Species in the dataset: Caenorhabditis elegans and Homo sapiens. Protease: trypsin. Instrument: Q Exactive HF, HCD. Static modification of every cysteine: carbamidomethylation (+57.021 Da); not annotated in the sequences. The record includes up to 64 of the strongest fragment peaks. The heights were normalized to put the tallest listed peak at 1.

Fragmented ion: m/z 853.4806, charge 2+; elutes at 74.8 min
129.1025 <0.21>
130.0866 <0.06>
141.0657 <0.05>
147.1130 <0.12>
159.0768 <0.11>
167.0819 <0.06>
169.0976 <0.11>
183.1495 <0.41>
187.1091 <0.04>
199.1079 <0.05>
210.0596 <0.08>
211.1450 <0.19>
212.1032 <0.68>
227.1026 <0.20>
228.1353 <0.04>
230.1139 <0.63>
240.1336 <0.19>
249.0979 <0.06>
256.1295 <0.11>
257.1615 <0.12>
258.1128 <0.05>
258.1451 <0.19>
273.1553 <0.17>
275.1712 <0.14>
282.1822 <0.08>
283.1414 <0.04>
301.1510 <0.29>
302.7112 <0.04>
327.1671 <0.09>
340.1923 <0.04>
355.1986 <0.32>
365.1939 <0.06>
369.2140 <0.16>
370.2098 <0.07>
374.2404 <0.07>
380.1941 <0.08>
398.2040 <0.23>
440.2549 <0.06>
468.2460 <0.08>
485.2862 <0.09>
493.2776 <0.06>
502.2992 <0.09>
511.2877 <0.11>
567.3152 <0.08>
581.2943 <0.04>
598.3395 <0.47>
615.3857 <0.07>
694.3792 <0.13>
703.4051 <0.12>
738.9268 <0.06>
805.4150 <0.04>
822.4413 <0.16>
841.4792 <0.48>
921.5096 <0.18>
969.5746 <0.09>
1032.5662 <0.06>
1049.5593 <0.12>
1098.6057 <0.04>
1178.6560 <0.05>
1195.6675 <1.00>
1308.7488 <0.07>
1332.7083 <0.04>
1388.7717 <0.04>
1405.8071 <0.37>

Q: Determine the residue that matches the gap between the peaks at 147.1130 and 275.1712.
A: The gap is 128.0582, which matches glutamine (Q), residue mass 128.0586.

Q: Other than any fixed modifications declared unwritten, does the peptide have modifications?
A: No reportable modification.

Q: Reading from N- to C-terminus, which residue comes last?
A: K (lysine).

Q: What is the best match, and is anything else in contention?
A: ASAAPIPEKPEIQVQK [0.99]

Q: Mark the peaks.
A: 129.10 (y1-H2O); 130.09 (y1-NH3); 141.07 (b2-H2O); 147.11 (y1); 159.08 (b2); 169.10 (int(AP)); 183.15 (int(PI-CO)); 199.11 (int(PE-CO)); 211.15 (int(PI)); 212.10 (b3-H2O); 227.10 (int(PE)); 228.14 (int(QV)); 230.11 (b3); 240.13 (int(AAP)); 257.16 (y2-H2O); 258.15 (y2-NH3); 273.16 (a4); 275.17 (y2); 282.18 (int(API)); 283.14 (b4-H2O); 301.15 (b4); 327.17 (int(SAAP)); 355.20 (int(PEK)); 370.21 (a5); 374.24 (y3); 380.19 (b5-H2O); 398.20 (b5); 468.25 (int(PEIQ)); 485.29 (y8^2); 493.28 (b6-H2O); 502.30 (y4); 511.29 (b6); 567.32 (int(PEIQV)); 581.29 (int(PEKPE)); 598.34 (y10^2); 615.39 (y5); 694.38 (int(PEKPEI)); 703.41 (y12^2); 738.93 (y13^2); 841.48 (y7); 969.57 (y8); 1195.67 (y10); 1308.75 (y11); 1332.71 (b13); 1388.77 (y12-NH3); 1405.81 (y12)